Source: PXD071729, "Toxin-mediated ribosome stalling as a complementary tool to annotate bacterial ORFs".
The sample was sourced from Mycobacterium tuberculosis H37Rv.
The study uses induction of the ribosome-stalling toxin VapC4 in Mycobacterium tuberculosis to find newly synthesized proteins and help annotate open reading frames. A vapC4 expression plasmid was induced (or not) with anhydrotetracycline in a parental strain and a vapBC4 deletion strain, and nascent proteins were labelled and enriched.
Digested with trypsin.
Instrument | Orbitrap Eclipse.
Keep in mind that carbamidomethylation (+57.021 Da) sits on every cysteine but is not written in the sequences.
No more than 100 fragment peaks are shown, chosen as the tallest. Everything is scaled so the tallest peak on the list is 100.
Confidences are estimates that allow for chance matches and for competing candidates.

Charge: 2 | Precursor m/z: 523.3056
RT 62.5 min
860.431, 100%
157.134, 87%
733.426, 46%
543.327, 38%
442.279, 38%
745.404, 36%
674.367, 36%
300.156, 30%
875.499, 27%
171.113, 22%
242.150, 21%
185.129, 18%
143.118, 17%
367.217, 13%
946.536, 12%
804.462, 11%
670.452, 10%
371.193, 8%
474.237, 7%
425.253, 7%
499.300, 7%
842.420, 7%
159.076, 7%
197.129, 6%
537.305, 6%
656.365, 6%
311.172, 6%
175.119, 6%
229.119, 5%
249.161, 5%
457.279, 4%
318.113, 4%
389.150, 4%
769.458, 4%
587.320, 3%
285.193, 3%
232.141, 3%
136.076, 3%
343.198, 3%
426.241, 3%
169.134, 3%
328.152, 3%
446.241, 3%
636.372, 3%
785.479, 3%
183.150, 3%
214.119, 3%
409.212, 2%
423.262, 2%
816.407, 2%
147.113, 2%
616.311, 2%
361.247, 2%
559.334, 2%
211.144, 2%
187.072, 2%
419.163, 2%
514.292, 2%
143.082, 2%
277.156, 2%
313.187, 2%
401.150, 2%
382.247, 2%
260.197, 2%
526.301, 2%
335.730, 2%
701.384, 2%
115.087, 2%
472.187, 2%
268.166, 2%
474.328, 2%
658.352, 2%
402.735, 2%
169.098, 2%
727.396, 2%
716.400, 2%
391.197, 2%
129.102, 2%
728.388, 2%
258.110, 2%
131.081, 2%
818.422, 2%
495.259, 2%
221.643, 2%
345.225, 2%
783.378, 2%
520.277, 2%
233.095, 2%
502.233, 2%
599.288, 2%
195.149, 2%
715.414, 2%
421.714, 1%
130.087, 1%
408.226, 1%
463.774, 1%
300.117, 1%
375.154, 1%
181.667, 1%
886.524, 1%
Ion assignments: y1-H2O = 129.102, y1-NH3 = 130.087, imm(Y) = 136.076, a2 = 143.118, y1 = 147.113, b2 = 171.113, int. AAA = 214.119, b3 = 242.150, y2 = 260.197, int. APV = 268.166, a4 = 285.193, int. PVN = 311.172, b4 = 313.187, y6(2+) = 367.217, int. NYL = 391.197, y7(2+) = 402.735, y3 = 423.262, int. PVNY = 474.237, y4-NH3 = 520.277, y4 = 537.305, int. PVNYL = 587.320, y5 = 636.372, y6-NH3 = 716.400, y6 = 733.426, y7 = 804.462, y8 = 875.499, y9 = 946.536
Proposed peptide: VAAAPVNYLK, probability 0.99
Modifications: none
Elemental formula: C49H80N12O13
Precursor error: -0.1 ppm
Share of listed intensity explained: 28%
Bonds covered: 9 of 9
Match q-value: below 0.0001
Protein match: Zinc metalloprotease Rip1 (rip1, P9WHS3)
Likely interfering peptide: AIDAMTPIGR [z=2] - y1 = 175.119, b2 = 185.129, y2 = 232.141, b3 = 300.156, y3 = 345.225, b4 = 371.193, y4 = 442.279, b5 = 502.233, y5 = 543.327, y6 = 674.367, y7 = 745.404, y8 = 860.431